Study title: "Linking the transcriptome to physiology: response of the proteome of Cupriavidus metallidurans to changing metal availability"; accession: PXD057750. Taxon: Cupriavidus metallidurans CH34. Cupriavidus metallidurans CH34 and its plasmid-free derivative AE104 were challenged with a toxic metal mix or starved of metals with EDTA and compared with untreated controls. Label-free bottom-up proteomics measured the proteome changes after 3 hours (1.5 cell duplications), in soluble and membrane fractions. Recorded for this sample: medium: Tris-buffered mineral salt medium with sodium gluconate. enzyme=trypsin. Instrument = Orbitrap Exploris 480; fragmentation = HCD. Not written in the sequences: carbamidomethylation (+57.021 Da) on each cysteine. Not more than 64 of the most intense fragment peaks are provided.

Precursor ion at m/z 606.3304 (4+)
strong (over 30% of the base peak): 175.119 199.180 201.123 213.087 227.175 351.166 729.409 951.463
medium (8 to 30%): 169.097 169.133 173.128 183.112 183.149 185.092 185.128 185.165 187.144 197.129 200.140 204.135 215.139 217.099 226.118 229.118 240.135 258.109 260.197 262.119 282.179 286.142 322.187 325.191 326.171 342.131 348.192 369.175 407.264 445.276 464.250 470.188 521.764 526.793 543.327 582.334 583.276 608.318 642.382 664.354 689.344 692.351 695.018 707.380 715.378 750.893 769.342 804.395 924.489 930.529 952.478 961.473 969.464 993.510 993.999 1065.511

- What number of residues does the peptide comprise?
  Length: 21 residues.

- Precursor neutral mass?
  Neutral mass: 2421.292 Da; formula: (m/z − 1.00728) × 4.

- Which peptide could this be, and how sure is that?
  {"ILLPDEQIADVYKNEVHANIK": 0.99}

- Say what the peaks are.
  199.180 a2; 227.175 b2; 470.188 internal-PDEQ; 924.489 y8; 582.334 y5; 750.893 y13 2+; 260.197 y2; 445.276 y4; 326.171 internal-LPD; 583.276 internal-PDEQI; 695.018 y18 3+; 526.793 y9 2+; 286.142 internal-ADV; 342.131 internal-PDE; 715.378 y12 2+

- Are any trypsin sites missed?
  1, after K13.